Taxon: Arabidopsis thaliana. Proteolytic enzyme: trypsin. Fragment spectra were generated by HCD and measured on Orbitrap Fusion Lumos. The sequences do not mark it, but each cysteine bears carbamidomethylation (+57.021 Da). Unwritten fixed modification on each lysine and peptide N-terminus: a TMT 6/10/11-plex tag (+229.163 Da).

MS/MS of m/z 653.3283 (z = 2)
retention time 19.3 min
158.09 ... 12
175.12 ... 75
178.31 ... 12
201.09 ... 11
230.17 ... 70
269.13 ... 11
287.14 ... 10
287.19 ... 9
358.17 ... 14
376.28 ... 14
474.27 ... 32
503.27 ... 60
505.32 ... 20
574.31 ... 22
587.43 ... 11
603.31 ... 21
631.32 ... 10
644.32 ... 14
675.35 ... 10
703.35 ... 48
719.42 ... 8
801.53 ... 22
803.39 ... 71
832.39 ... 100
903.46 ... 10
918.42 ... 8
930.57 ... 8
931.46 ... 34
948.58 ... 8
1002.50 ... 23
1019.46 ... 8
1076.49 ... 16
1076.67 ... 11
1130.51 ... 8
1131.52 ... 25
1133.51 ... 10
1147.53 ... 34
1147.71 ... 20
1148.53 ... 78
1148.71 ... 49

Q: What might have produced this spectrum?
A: GTDAEEVAER (0.99)

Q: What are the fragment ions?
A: y_1 175.12, y_4 474.27, y_5 603.31, y_7 803.39, y_8 918.42, y_9 1019.46, b_1 287.19, b_3 503.27, b_4 574.31, b_5 703.35, b_6 832.39, b_7 931.46, b_8 1002.50, y_1-NH3 158.09, y_2-NH3 287.14, y_3-NH3 358.17, a_5 675.35, a_7 903.46, prec-H2O(2+) 644.32, int. AE 201.09, whole tag 230.17

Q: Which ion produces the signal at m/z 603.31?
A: You are looking at y_5 at m/z 603.31, which corresponds to the last 5 residues (EVAER), charge 1+.